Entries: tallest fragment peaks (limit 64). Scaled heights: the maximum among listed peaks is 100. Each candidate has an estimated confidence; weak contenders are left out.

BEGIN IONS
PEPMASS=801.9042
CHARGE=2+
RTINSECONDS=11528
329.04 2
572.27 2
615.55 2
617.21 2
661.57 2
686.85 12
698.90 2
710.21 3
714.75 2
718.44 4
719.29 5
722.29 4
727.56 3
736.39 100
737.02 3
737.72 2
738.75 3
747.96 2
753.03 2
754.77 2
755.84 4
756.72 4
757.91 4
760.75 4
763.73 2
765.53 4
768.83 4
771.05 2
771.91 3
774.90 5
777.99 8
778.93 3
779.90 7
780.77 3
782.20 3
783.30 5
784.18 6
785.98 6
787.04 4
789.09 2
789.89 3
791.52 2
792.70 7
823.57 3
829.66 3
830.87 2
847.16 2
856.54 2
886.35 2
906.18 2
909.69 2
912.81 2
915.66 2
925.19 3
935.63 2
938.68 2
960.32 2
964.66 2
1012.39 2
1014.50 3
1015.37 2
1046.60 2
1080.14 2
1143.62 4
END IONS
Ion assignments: y6 718.44, b6 756.72, b9 1143.62, b11(2+) 686.85, a5 615.55
Proposed peptides:
#1 (tmt)-VGADALEEEDNVL: very likely, 90%
Formula: C65[13C]4H112N15[15N]O27
Monoisotopic mass: 1601.7987 Da
Mass error: -3.0 ppm
Share of listed intensity explained: 9%
Bond coverage: 4 of 12
Source protein: Protein disulfide-isomerase (P4hb, P04785)
Position in protein: 17-29
Specificity: one end was not made by the enzyme
Stretches of unproven order: V1-L6, D10-N11, V12-L13

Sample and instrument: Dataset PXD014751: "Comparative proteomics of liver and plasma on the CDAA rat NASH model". Sample source (organism): Rattus norvegicus. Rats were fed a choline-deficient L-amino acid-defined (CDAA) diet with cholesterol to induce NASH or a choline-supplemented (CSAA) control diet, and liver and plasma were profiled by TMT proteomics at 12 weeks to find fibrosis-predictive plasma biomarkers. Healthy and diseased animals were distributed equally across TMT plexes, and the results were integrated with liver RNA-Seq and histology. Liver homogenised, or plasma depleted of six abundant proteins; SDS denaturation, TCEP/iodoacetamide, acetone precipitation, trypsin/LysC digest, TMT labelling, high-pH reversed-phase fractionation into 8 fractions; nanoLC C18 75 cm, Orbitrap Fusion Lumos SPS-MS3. Experimental condition: strain: Han Wistar (RjHan:WI); time: 12 weeks on diet; diet: CDAA and CSAA animals mixed in one TMT plex. The proteins had been digested by trypsin. How were the spectra acquired? On Orbitrap Fusion Lumos, using CID. Fragments were measured at unit resolution, so match them within 0.5 m/z.